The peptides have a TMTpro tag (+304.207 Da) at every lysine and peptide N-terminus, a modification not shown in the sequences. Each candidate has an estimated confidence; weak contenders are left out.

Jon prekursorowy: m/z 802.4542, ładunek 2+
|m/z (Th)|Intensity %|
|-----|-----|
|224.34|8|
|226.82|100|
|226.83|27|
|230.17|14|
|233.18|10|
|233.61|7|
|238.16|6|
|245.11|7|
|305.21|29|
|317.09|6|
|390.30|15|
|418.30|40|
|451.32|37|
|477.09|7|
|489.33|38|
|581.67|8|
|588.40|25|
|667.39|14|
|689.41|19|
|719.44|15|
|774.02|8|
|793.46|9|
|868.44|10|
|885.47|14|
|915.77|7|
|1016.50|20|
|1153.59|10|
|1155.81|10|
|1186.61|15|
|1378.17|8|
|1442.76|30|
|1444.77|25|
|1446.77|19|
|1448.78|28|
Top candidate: IAVMW[Dioxidation]SEK - 90%
Calculated monoisotopic mass: 1602.8937 Da
Mass error: +0.1 ppm
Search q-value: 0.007
Residues whose order the peaks leave open: S6-E7
Identified fragments: tag ion at 305.21, a1+ at 390.30, b1+ at 418.30, y1+ at 451.32, b2+ at 489.33, b3+ at 588.40, y3+ at 667.39, b4+ at 719.44, y4-NH3+ at 868.44, y4+ at 885.47, y5+ at 1016.50, b7+ at 1153.59, y7+ at 1186.61

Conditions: The protease here was trypsin. Instrument of acquisition: Orbitrap Fusion Lumos.